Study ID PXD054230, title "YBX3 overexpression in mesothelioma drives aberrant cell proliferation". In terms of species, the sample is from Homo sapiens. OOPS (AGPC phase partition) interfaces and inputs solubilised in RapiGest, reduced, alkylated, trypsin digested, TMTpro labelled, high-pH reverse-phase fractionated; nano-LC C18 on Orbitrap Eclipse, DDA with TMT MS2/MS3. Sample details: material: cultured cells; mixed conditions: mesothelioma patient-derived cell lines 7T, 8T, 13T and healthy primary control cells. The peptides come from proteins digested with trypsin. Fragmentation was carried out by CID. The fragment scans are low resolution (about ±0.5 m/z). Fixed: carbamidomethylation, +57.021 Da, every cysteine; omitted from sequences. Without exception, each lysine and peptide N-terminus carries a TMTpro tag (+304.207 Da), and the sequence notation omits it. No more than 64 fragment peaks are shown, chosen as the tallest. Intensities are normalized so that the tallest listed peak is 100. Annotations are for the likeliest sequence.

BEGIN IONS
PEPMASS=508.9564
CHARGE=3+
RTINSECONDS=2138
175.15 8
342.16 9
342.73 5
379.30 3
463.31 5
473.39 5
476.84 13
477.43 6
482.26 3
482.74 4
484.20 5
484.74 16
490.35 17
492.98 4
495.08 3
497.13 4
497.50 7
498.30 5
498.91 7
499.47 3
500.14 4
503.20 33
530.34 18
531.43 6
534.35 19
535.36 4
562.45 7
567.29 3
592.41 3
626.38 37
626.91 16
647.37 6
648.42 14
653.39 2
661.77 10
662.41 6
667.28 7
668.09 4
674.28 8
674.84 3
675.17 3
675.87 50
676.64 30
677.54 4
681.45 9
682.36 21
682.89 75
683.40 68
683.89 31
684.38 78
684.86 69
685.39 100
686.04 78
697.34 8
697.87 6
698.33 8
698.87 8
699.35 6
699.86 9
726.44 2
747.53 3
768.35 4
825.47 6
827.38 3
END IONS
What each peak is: b11++ at 675.87 | b10++ at 626.38 | precursor-H2O+++ at 503.20 | b3 at 534.35 | y5 at 530.34 | b4 at 681.45 | y1 at 175.15 | b9++ at 562.45 | y5 M+1 at 531.43 | b6 at 825.47 | b2 at 463.31 | y4 at 473.39 | b5 at 768.35 | b3 M+1 at 535.36 | y7++ at 379.30
Interpretation: SAAFSGR[Methyl]GAQVR
Match confidence: 90%
Mods: methylation on R7 | Molecular formula: C59[13C]7H110N20[15N]2O19 | Cleavages seen: 10 of 11 | Protein's organism: Homo sapiens | Neutral mass: 1523.847 Da